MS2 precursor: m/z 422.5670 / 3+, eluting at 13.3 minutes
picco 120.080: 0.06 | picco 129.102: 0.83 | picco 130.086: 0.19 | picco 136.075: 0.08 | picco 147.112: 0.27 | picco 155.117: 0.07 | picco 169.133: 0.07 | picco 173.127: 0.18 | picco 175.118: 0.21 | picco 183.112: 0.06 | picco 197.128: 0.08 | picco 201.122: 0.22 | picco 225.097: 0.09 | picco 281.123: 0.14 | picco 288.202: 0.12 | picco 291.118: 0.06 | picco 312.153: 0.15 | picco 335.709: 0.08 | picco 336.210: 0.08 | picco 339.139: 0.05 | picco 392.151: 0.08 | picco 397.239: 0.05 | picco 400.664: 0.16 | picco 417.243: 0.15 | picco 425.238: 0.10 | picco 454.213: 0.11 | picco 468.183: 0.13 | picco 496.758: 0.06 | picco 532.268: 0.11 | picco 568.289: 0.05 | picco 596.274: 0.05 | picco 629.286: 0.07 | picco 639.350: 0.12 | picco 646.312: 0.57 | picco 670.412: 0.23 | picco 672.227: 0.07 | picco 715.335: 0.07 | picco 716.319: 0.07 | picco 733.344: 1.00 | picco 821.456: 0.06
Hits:
1) HSNEKPVDIVK: 0.99
Calculated monoisotopic mass: 1264.6776 Da
Explained intensity: 32%
Backbone bonds with an ion: 6 of 10
Protein's organism: Caenorhabditis elegans
What each peak is: [(147.11, "y1"), (670.41, "y6"), (335.71, "y6^2"), (225.10, "b2"), (339.14, "b3"), (468.18, "b4"), (596.27, "b5"), (454.21, "b8^2"), (129.10, "y1-H2O"), (130.09, "y1-NH3")]

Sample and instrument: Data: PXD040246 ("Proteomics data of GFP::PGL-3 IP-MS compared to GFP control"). Species of origin: Caenorhabditis elegans. Sample conditions: material: embryos; treatment: heat stress (26 °C); extract: GFP-Trap immunoprecipitation. Proteins were digested with trypsin. Mass spectrometer: Orbitrap Exploris 480. Fragmentation method: HCD.